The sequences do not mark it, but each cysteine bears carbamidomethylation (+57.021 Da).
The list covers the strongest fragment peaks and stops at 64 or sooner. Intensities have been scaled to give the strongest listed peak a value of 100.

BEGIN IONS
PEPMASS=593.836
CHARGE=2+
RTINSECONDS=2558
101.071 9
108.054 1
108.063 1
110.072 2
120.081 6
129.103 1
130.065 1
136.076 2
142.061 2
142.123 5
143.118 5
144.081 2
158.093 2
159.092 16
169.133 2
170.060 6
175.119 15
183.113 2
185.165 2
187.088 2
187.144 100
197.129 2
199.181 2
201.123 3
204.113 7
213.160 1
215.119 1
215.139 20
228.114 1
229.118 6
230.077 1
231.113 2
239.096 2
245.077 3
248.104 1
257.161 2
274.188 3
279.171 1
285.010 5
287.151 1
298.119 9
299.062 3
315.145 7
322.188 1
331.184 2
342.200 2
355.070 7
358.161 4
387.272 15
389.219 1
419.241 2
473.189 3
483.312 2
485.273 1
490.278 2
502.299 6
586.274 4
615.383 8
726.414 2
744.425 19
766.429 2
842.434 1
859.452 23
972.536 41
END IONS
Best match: TILDELDLVR (99%)
Molecular formula: C52H91N13O18
Matched intensity: 68%
Bonds covered: 8 of 9
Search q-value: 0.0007
Observed mass: 1185.657 Da
Assigned peaks: y(1)-NH3+ 158.093, y(1)+ 175.119, internal LV-CO 185.165, a(2)+ 187.144, b(2)-H2O+ 197.129, internal LD-CO 201.123, internal LV 213.160, b(2)+ 215.139, internal LD 229.118, internal DE 245.077, y(2)-NH3+ 257.161, y(2)+ 274.188, internal ILD 342.200, internal LDE 358.161, y(3)+ 387.272, internal DELD 473.189, y(4)-NH3+ 485.273, y(4)+ 502.299, y(5)+ 615.383, y(6)-H2O+ 726.414, y(6)+ 744.425, y(7)+ 859.452, y(8)+ 972.536

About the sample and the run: The sample was prepared from Methylomonas sp. Conditions of this sample: strain: DH-1; material: cells; medium: nitrate mineral salts medium with 20% methane. Digested with trypsin. The measurements used Q Exactive Plus as the mass spectrometer and HCD for fragmentation.